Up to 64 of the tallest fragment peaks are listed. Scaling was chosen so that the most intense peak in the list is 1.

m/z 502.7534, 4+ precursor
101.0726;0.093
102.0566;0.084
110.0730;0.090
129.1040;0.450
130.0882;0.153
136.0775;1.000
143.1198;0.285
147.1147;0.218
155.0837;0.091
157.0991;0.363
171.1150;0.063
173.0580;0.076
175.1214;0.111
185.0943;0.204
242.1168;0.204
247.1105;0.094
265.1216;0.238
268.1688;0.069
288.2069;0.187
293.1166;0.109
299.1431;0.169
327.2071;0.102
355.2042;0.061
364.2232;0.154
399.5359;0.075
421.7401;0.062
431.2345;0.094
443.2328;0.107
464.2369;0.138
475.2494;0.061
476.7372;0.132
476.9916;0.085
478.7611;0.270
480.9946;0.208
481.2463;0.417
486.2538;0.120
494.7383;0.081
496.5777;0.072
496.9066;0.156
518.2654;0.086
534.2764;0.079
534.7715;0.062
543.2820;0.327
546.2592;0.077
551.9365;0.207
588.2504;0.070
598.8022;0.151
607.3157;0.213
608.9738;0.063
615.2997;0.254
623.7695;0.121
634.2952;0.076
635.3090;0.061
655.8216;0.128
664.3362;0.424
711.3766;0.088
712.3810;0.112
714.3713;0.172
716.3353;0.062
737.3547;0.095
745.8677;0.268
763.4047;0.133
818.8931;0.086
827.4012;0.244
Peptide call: SPGIYYNQENDKNGRPR
Confidence: 99%
PTMs: none
Calculated monoisotopic mass: 2006.9559 Da
Share of listed intensity explained: 61%
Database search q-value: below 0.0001
Observed mass: 2006.984 Da
Stretches of unproven order: K12-P16
Fragment ions:
101.0726;0.093 = imm. Q
102.0566;0.084 = imm. E
110.0730;0.090 = unassigned
129.1040;0.450 = unassigned
130.0882;0.153 = unassigned
136.0775;1.000 = imm. Y
143.1198;0.285 = GI-CO internal
147.1147;0.218 = unassigned
155.0837;0.091 = PG internal
157.0991;0.363 = a2+
171.1150;0.063 = GI internal
173.0580;0.076 = unassigned
175.1214;0.111 = y1+
185.0943;0.204 = b2+
242.1168;0.204 = b3+
247.1105;0.094 = unassigned
265.1216;0.238 = unassigned
268.1688;0.069 = PGI internal
288.2069;0.187 = unassigned
293.1166;0.109 = unassigned
299.1431;0.169 = unassigned
327.2071;0.102 = a4+
355.2042;0.061 = b4+
364.2232;0.154 = y6++
399.5359;0.075 = unassigned
421.7401;0.062 = y7++
431.2345;0.094 = PGIY internal
443.2328;0.107 = unassigned
464.2369;0.138 = unassigned
475.2494;0.061 = unassigned
476.7372;0.132 = unassigned
476.9916;0.085 = unassigned
478.7611;0.270 = y8++
480.9946;0.208 = y16++++
481.2463;0.417 = y16++++ iso1
486.2538;0.120 = unassigned
494.7383;0.081 = unassigned
496.5777;0.072 = unassigned
496.9066;0.156 = unassigned
518.2654;0.086 = b5+
534.2764;0.079 = y9-H2O++
534.7715;0.062 = y9-NH3++
543.2820;0.327 = y9++
546.2592;0.077 = unassigned
551.9365;0.207 = y13+++
588.2504;0.070 = unassigned
598.8022;0.151 = y10-NH3++
607.3157;0.213 = y10++
608.9738;0.063 = unassigned
615.2997;0.254 = unassigned
623.7695;0.121 = unassigned
634.2952;0.076 = unassigned
635.3090;0.061 = unassigned
655.8216;0.128 = y11-NH3++
664.3362;0.424 = y11++
711.3766;0.088 = unassigned
712.3810;0.112 = unassigned
714.3713;0.172 = unassigned
716.3353;0.062 = unassigned
737.3547;0.095 = y12-NH3++
745.8677;0.268 = y12++
763.4047;0.133 = unassigned
818.8931;0.086 = y13-NH3++
827.4012;0.244 = y13++

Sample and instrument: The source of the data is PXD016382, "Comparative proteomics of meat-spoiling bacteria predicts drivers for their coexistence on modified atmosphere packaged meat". Sample conditions: material: bacterial cells; medium: meat simulation medium; time: exponential growth phase. Enzyme: trypsin. Fragmentation was carried out by HCD, with Q Exactive HF-X as the instrument.